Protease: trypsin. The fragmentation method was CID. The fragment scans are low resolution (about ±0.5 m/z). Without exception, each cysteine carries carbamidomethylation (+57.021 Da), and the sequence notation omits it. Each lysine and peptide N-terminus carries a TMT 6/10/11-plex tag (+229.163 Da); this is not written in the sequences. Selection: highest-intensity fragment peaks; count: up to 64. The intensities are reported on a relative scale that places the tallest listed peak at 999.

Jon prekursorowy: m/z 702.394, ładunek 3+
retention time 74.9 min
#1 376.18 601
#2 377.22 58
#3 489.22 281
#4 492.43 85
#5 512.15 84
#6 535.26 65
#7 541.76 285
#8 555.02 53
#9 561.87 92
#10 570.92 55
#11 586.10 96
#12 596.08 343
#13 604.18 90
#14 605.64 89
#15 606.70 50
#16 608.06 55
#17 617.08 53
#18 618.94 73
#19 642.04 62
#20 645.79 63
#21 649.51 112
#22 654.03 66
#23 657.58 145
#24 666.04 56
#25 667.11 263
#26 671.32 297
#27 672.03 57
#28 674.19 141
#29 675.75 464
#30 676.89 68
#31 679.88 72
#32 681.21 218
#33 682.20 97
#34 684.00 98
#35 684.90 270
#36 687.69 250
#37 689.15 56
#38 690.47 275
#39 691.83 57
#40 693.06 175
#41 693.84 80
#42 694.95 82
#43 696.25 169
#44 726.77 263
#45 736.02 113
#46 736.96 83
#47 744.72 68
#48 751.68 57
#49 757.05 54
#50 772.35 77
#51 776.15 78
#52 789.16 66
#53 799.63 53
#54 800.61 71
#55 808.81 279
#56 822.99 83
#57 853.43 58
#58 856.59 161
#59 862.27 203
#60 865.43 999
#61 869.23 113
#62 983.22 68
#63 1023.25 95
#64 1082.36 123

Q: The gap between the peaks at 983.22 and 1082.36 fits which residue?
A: gap=99.14; residue=valine (V); residue mass=99.07

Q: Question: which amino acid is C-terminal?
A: Lysine, written K.

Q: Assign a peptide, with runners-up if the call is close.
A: LNEIGLNVSM(ox)DGQLK
Chance of being right: 99%

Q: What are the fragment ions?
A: y1 +K = 376.18, y2 +L = 489.22, y3 +Q = 617.08, y4 +G = 674.19, y5 +D = 789.16, y7 +SM(ox) = 1023.25, y7^2 = 512.15, y8^2 +V = 561.87, y10^2 +LN = 675.75, b3 +LNE = 586.10, b6 +IGL = 869.23, b7 +N = 983.22, b7^2 = 492.43, b8 +V = 1082.36, b8^2 = 541.76, b12^2 = 744.72, b13^2 +Q = 808.81, b14^2 +L = 865.43, b4-18 = 681.21, p-18^3 = 696.25, y1+i = 377.22